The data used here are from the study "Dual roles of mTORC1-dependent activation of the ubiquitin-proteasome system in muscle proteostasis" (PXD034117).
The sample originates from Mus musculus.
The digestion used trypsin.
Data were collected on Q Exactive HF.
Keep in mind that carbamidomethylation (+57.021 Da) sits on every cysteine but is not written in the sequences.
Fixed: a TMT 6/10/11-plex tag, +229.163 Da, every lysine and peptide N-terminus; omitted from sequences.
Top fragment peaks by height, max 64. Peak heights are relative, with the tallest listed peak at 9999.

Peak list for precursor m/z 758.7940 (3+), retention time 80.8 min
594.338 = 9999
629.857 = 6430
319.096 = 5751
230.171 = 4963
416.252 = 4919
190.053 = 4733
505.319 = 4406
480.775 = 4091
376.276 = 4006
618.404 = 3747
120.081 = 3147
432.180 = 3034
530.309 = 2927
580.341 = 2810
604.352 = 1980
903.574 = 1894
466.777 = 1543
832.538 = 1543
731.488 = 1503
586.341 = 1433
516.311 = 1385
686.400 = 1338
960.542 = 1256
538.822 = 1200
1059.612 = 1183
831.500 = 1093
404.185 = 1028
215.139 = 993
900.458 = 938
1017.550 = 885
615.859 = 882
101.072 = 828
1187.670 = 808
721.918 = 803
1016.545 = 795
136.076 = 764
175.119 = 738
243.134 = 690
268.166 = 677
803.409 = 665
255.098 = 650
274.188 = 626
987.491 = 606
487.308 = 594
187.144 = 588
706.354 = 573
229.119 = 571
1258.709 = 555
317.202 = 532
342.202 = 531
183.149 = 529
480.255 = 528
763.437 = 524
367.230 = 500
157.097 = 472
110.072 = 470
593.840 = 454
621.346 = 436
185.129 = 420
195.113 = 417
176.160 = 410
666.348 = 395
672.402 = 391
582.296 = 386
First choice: KEDEVQAIATLIEK
P(correct): 99%
Modifications: only the fixed ones | Calculated mass: 2273.3451 Da | Cleavages seen: 11 of 13 | Protein: Coiled-coil domain-containing protein 43 (Ccdc43, Q9CR29) | Species: Mus musculus | Order taken from the database: K1-D3
Assignments: imm(Q) at 101.072 | internal-AI at 185.129 | internal-TL-CO at 187.144 | internal-TL at 215.139 | internal-EV at 229.119 | whole tag at 230.171 | internal-IE at 243.134 | y1 at 376.276 | b3²⁺ at 416.252 | b4²⁺ at 480.775 | y2-H2O at 487.308 | y2 at 505.319 | b5²⁺ at 530.309 | b6²⁺ at 594.338 | y3 at 618.404 | b7-NH3²⁺ at 621.346 | b7²⁺ at 629.857 | b8²⁺ at 686.400 | b9²⁺ at 721.918 | y4 at 731.488 | b10-H2O²⁺ at 763.437 | b3 at 831.500 | y5 at 832.538 | y6 at 903.574 | b4 at 960.542 | b5 at 1059.612 | b6 at 1187.670 | b7 at 1258.709
Another precursor seems to contribute: SVTSPISDFPAPPPYSAVSPPPEAFSR [z=4] - y1 at 175.119 | y4 at 480.255 | b4 at 604.352 | y6 at 706.354 | y7 at 803.409 | y8 at 900.458 | y9 at 987.491 | b8 at 1016.545